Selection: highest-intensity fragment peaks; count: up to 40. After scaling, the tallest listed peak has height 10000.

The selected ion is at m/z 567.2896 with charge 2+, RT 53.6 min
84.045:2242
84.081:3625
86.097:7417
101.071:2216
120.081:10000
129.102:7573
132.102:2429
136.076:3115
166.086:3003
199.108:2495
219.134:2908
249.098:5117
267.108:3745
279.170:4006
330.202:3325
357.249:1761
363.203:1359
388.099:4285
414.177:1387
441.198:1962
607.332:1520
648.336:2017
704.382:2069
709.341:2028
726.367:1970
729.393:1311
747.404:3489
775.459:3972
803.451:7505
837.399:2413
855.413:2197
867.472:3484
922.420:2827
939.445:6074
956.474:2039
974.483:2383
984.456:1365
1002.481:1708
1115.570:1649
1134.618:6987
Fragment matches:
84.045 → immonium E-H2O
84.081 → immonium K-NH3
86.097 → immonium L/I
101.071 → immonium Q
120.081 → immonium F
132.102 → y1
249.098 → b2-H2O
267.108 → b2
279.170 → y2
414.177 → b3
709.341 → b6-H2O
837.399 → b7-H2O
855.413 → b7
867.472 → y7
974.483 → a8
1002.481 → b8
Matches:
  EHFKGQQFL [0.99]
Modified residues: none
Mass error: -1.7 ppm
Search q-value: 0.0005
Source protein: Very large A-kinase anchor protein (CRYBG3, Q68DQ2)
Taxon: Homo sapiens
Observed mass: 1132.565 Da
Looks chimeric with: RLHAEPVPTL (2+, m/z 566.83): y3 330.202, b5 607.332, b6 704.382, b7 803.451

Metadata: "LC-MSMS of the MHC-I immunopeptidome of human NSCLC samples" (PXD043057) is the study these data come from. The sample was prepared from Homo sapiens. Conditions of this sample: material: lung tumor tissue; clinical group: non-small cell lung carcinoma; extract: MHC class I immunoprecipitation (W6/32), eluted peptides. The peptides were measured without protease digestion. Spectra were acquired on orbitrap.